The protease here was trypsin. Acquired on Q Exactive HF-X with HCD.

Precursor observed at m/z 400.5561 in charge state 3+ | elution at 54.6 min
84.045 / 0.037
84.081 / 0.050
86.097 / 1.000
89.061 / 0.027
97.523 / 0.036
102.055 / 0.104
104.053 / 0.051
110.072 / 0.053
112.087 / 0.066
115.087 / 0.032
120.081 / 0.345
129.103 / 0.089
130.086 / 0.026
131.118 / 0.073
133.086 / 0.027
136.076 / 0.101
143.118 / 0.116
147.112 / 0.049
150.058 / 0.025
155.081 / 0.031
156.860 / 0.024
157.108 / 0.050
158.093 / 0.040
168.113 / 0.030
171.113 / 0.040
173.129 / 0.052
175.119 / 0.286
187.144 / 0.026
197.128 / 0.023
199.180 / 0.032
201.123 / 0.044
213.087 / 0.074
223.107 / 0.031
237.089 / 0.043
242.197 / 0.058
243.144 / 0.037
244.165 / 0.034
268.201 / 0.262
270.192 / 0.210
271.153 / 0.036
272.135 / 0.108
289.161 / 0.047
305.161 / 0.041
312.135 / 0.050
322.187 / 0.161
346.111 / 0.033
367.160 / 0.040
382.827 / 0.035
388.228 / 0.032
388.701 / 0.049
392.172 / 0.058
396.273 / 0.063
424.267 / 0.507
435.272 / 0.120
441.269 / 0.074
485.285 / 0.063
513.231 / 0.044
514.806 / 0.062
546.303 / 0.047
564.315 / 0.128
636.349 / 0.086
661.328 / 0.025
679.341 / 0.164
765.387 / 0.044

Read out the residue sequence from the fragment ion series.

The neutral mass is 1198.646 Da for the 3+ precursor at m/z 400.5561.

y series from the C-terminal end, starting value H2O + H+ (19.018):
y1 175.119: +156.101 = R
y2 322.187: +147.068 = F
y3 435.272: +113.085 = L/I
y4 564.315: +129.043 = E
y5 679.341: +115.026 = D
Gap from the last y ion to MH+: 520.31 = a stretch of undetermined residues

b series, read from the N-terminus, starting from a proton (1.007):
b2 270.192: +269.185 = a gap that could be L/I + R
b4 424.267: +154.075 = a gap that could be G + P
b6 636.349: +212.082 = a gap that could be D + P
b7 765.387: +129.038 = E
End of the b ladder to MH+ - H2O: 416.26 = a stretch of undetermined residues

Between the cleavages of b 424.267 and y 679.341, by the precursor mass: 97.05 = P

What the steps support is <gap 269.185><gap 154.075>PDELFR; they leave the rest open. Each L may be isoleucine.

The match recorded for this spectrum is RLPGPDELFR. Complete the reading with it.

269.185 Da is RL, whose residues add up to 269.185.
154.075 Da is PG, whose residues add up to 154.074.
Total: 1198.646 Da calculated, 1198.646 Da from the precursor.

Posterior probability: 99%
Ion assignments:
84.045	imm E-H2O
86.097	imm L/I
102.055	imm E
112.087	imm R-NH3
120.081	imm F
155.081	internal-PG
157.108	y1-H2O
158.093	y1-NH3
175.119	y1
213.087	internal-PD
242.197	a2
270.192	b2
305.161	y2-NH3
322.187	y2
367.160	internal-PGPD
388.701	y6(2+)
396.273	a4
424.267	b4
435.272	y3
546.303	y4-H2O
564.315	y4
636.349	b6
661.328	y5-H2O
679.341	y5
765.387	b7